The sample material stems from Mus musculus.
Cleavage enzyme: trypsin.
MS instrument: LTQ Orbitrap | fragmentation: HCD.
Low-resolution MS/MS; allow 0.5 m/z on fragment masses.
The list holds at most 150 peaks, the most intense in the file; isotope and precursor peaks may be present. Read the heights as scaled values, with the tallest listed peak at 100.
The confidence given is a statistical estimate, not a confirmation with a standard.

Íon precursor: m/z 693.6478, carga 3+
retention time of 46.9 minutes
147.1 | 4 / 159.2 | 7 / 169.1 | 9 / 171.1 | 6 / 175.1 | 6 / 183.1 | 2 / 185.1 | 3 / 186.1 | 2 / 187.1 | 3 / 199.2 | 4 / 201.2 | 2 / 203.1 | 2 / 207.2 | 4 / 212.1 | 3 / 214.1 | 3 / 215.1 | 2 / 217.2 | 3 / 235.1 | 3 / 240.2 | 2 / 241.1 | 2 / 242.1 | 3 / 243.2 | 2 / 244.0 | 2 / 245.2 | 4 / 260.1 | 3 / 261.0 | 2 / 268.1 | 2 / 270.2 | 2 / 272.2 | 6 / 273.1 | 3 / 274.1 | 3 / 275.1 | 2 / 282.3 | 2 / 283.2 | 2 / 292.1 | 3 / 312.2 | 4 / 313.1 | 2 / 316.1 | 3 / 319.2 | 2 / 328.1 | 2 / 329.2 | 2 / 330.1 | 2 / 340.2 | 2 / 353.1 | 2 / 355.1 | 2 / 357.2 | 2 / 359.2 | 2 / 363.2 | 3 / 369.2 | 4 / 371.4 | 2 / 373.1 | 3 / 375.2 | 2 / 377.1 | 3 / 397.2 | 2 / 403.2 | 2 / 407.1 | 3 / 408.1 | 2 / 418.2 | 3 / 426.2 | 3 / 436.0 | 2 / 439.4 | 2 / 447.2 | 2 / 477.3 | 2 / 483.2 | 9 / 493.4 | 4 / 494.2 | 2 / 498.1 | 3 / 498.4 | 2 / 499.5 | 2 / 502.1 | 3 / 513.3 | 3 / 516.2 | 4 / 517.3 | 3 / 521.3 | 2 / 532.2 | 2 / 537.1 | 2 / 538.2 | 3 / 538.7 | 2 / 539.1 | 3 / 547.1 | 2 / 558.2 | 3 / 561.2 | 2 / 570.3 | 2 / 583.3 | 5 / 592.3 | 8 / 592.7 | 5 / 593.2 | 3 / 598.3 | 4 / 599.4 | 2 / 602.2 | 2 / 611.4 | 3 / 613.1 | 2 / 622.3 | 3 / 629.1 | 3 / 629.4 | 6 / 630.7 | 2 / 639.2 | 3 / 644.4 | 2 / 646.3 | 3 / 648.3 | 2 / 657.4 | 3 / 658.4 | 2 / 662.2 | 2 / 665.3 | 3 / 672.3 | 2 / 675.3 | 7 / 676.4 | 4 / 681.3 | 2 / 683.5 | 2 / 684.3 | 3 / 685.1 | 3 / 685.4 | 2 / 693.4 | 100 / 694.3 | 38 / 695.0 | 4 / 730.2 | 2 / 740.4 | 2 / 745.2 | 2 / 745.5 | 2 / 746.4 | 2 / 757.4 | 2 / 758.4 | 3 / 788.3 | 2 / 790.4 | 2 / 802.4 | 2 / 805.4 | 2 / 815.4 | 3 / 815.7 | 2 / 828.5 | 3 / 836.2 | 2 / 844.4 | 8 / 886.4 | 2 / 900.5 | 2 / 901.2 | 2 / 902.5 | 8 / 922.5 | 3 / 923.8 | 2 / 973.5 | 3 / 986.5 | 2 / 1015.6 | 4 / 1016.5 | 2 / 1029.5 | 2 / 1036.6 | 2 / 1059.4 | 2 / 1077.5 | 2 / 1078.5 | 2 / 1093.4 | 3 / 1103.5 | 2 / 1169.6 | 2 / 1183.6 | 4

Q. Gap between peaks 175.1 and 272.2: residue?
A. gap=97.1; residue=proline (P); residue mass=97.1

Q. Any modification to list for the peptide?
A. Yes. Modification(s): oxidation on M13 and oxidation on M14.

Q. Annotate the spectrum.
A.
171.1,a2
175.1,y1
272.2,y2
330.1,b3
426.2,y4
483.2,y5
516.2,b5
547.1,y11++
598.3,y6
611.4,b6-H2O
629.4,b6
740.4,b7-NH3
745.2,y7
757.4,b7
986.5,b9
1093.4,y11

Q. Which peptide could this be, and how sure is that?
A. TPMSVLQQTGGSM(ox)M(ox)DGPGPR, 99%

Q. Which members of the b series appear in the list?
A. b3, b5, b6, b7 and b9.

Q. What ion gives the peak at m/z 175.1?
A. The signal at m/z 175.1 corresponds to y1, namely the last residue (R), charge 1+.

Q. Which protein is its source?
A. Serine/arginine repetitive matrix protein 2 (Srrm2, Q8BTI8), residues 2096 to 2115.

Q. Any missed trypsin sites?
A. Missed cleavages: none.